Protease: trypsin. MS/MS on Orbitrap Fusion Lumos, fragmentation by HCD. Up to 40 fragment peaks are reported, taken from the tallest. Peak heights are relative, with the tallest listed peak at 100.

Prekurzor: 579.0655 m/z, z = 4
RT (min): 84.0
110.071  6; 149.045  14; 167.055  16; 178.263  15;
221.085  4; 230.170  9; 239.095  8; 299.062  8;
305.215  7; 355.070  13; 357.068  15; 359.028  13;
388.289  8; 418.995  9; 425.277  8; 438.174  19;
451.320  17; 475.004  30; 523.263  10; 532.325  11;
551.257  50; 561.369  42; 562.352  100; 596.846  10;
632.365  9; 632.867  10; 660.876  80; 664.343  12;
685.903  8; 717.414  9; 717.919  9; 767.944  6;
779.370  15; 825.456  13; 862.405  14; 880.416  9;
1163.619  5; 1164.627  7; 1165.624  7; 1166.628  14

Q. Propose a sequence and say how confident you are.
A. HGENIIDTLGAEVDRLEK[+304.2071] 0.99

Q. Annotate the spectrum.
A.
y1	451.320
y4 2+	425.277
y6 2+	532.325
y7 2+	596.846
y8 2+	632.365
y9 2+	660.876
y10 2+	717.414
y11 2+	767.944
y12 2+	825.456
b4	438.174
b5	551.257
b6	664.343
b7	779.370
b8	880.416
y2-H2O	562.352
b8-H2O	862.405
a5	523.263
immonium H	110.071
whole tag	305.215
y8 2+ 13C	632.867
y10 2+ 13C	717.919

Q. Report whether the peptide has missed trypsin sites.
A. 1 missed, following R15.